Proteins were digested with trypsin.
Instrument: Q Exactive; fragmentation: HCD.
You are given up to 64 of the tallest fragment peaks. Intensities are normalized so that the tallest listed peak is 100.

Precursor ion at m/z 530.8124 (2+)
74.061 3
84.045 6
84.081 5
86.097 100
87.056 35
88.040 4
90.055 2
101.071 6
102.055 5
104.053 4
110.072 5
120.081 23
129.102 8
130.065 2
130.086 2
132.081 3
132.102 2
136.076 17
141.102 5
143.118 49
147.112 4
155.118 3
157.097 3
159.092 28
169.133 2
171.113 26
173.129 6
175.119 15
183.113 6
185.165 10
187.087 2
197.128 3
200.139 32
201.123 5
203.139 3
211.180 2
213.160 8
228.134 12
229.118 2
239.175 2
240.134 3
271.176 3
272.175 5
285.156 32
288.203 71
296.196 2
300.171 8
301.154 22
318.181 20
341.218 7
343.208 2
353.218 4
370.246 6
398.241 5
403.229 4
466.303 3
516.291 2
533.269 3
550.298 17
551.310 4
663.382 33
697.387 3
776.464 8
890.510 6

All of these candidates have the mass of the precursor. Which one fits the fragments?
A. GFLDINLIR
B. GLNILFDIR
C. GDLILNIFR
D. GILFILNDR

The answer is GLNILFDIR, option B. b and y ion matches: 3 for A, 10 for B, 1 for C and 3 for D.

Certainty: very strong, 99%
Peak annotations: imm. L/I at 86.097 | imm. N at 87.056 | imm. D at 88.040 | imm. F at 120.081 | a2 at 143.118 | b2 at 171.113 | y1 at 175.119 | int(LN-CO) at 200.139 | int(DI-CO) at 201.123 | int(LN) at 228.134 | int(DI) at 229.118 | y2-NH3 at 271.176 | b3 at 285.156 | y2 at 288.203 | int(LNI) at 341.218 | a4 at 370.246 | b4 at 398.241 | y3 at 403.229 | y4-NH3 at 533.269 | y4 at 550.298 | y5 at 663.382 | y6 at 776.464 | y7 at 890.510